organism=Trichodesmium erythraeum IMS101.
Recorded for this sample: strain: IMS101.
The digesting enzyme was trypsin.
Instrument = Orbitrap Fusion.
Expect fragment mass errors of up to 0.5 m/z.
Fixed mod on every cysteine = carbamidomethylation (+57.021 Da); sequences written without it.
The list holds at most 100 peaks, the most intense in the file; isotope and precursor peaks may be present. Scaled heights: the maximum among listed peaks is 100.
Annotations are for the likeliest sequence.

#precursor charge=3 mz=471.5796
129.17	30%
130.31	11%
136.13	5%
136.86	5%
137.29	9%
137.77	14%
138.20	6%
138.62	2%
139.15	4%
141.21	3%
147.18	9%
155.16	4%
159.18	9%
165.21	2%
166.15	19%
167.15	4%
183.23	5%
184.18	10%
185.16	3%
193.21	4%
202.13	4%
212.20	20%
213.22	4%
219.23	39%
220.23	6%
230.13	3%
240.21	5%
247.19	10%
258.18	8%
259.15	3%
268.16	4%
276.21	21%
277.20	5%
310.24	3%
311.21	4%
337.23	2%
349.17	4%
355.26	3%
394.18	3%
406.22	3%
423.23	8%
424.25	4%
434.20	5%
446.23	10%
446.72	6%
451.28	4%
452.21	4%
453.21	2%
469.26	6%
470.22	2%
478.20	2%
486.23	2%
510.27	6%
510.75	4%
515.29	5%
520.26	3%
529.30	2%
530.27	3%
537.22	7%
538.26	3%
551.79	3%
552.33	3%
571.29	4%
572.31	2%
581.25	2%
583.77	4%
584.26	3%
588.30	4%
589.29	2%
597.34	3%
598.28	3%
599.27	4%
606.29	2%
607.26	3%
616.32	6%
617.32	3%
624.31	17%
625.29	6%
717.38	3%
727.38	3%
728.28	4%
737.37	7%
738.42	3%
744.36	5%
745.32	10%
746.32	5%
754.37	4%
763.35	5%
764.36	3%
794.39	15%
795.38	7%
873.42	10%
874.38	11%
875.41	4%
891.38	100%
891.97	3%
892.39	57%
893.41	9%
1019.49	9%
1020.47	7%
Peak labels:
y1 147.18
y2 276.21
y3 423.23
y3++ 212.20
y4 537.22
y5 624.31
y6 737.37
y7 794.39
y8 891.38
y8++ 446.23
y9 1019.49
y9++ 510.27
y10++ 583.77
b2 247.19
b3 394.18
y1-H2O 129.17
y2-H2O 258.18
y3-NH3 406.22
y4-NH3 520.26
y5-H2O 606.29
y8-H2O 873.42
a2 219.23
y4 isotope 538.26
y5 isotope 625.29
y6 isotope 738.42
y7 isotope 795.38
y9 isotope 1020.47
Interpretation: FVM[+15.9949]KPGLSNFEK
Confidence: 99%
PTMs: oxidation on M3
Molecular formula: C65H101N15O18S
Calculated monoisotopic mass: 1411.7170 Da
Explained intensity: 48%
Bonds covered: 10 of 11
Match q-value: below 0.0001
Order not fixed by the main ion series: F1-V2